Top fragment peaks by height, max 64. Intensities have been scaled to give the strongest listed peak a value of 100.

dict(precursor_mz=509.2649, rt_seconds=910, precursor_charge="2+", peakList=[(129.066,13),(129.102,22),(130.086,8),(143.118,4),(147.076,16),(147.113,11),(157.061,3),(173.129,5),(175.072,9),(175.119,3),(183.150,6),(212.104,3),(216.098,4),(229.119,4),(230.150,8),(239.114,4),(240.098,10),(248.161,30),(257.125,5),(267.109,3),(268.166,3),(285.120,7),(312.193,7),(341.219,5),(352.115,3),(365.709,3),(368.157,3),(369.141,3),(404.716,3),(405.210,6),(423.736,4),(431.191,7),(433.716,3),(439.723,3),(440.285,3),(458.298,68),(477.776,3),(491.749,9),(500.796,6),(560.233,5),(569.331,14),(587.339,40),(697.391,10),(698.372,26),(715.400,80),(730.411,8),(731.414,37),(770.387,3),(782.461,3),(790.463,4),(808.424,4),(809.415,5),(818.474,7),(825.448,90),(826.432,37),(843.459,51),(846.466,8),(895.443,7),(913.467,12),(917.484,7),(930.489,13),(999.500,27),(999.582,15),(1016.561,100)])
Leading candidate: SSQQEPITK 0.99
PTMs: none
Formula: C42H72N12O17
Calculated monoisotopic mass: 1016.5138 Da
Error: +1.4 ppm
Cleavages seen: 7 of 8
Organism: Homo sapiens
Marked peaks: 129.102 y1-H2O, 130.086 y1-NH3, 147.076 a2, 147.113 y1, 157.061 b2-H2O, 175.072 b2, 216.098 internal SQ, 230.150 y2-H2O, 248.161 y2, 257.125 internal QQ, 285.120 b3-H2O, 312.193 internal PIT, 431.191 b4, 440.285 y4-H2O, 458.298 y4, 560.233 b5, 569.331 y5-H2O, 587.339 y5, 697.391 y6-H2O, 698.372 y6-NH3, 715.400 y6, 825.448 y7-H2O, 826.432 y7-NH3, 843.459 y7, 913.467 y8-NH3, 930.489 y8

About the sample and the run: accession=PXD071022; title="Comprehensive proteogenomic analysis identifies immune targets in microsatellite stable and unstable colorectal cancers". Source organism: Homo sapiens. The sample: material: primary tumor tissue (colon); clinical group: colorectal adenocarcinoma; extract: HLA class I peptides (W6/32 immunoprecipitation). Keep in mind that nobody digested this sample with a protease before measuring it. Instrument | Orbitrap Ascend.